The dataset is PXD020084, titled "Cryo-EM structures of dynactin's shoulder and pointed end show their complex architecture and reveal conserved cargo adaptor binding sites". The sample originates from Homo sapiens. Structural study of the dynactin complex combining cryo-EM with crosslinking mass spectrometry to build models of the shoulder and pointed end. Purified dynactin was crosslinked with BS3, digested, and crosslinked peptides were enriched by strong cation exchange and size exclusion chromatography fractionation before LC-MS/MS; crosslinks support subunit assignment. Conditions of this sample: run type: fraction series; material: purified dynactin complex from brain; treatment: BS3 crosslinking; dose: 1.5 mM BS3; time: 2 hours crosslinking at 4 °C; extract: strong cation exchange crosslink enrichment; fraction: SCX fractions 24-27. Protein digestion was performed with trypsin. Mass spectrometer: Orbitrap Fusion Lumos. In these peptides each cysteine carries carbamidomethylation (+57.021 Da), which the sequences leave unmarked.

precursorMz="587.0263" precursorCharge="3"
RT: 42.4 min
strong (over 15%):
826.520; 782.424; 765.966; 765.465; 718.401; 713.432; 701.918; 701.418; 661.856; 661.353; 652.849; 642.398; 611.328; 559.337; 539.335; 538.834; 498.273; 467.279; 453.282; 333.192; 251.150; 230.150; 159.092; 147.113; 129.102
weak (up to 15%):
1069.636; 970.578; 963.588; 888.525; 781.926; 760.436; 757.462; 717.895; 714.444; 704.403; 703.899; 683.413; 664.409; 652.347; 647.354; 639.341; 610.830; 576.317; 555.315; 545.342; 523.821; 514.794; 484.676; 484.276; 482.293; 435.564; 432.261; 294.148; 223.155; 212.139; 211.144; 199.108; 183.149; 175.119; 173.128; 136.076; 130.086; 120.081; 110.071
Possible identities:
  TKKPLDLHLAPLVWK | 0.99
Modified residues: none
Precursor error: +0.8 ppm
Matched intensity: 59%
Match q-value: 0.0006
Species: Homo sapiens
Annotation: 147.113 y1; 333.192 y2; 432.261 y3; 545.342 y4; 642.398 y5; 713.432 y6; 826.520 y7; 482.293 y8++; 538.834 y9++; 701.418 y12++; 765.465 y13++; 230.150 b2; 683.413 b6; 467.279 b8++; 523.821 b9++; 559.337 b10++; 664.409 b12++; 129.102 y1-H2O; 130.086 y1-NH3; 212.139 b2-H2O; 576.317 internal PLDLH; 110.071 immonium H; 159.092 immonium W; 539.335 y9++ 13C; 701.918 y12++ 13C; 765.966 y13++ 13C